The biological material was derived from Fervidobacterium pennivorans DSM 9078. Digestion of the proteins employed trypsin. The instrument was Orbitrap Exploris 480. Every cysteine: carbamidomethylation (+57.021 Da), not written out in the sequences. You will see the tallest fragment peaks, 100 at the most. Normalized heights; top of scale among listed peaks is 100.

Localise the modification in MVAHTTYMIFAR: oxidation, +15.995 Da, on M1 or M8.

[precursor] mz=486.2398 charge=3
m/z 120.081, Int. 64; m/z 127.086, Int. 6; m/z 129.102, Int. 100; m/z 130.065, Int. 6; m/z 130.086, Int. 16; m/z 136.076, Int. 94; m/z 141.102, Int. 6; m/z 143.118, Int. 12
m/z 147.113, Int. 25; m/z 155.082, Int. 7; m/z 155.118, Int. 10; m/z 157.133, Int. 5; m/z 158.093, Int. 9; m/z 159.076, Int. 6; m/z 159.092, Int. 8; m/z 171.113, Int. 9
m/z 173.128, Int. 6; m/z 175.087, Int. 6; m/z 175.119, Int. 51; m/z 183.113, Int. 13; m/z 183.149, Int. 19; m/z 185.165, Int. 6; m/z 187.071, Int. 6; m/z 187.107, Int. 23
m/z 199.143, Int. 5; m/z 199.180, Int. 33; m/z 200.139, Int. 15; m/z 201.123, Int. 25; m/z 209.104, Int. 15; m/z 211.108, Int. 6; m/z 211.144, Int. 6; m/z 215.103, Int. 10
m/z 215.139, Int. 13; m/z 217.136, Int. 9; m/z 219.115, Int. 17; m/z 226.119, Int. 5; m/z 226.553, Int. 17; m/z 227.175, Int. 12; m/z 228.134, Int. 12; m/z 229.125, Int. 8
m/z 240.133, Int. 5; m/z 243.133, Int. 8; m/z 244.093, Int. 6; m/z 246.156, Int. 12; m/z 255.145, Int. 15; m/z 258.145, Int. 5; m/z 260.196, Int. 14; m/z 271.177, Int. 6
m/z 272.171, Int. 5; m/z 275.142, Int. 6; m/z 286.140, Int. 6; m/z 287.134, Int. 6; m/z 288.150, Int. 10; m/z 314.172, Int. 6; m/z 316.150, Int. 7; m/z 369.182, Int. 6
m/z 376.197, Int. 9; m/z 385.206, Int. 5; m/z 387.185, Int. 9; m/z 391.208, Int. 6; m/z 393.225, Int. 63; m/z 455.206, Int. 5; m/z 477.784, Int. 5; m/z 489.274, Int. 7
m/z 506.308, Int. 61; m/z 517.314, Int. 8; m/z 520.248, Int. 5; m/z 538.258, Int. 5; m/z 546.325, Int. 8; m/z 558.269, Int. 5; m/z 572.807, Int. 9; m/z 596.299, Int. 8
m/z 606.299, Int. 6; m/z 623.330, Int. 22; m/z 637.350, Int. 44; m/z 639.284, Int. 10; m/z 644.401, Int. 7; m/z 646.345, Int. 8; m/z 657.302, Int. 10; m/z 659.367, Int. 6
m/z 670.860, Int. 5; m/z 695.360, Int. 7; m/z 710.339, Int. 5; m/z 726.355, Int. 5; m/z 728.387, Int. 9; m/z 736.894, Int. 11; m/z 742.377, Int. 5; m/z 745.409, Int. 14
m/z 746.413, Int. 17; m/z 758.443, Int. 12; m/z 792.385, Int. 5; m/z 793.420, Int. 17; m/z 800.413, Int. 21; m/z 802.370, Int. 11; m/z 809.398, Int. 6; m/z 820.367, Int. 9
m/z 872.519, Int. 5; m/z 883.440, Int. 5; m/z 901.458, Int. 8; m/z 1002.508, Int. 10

Judged by y5 at 637.350, y6 at 800.413 and y8 at 1002.508, the fit is to M1 and not to M8. M[Oxidation]VAHTTYMIFAR, with M1 as the site.

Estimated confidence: 99%
Annotated peaks:
120.08 → Imm-F
136.08 → Imm-Y
158.09 → y1-NH3
175.12 → y1
183.11 → b2-CH4SO
219.12 → a2
246.16 → y2
376.20 → y3-NH3
391.21 → b4-CH4SO
393.23 → y3
455.21 → b4
506.31 → y4
637.35 → y5
657.30 → b6
800.41 → y6
820.37 → b7
901.46 → y7
1002.51 → y8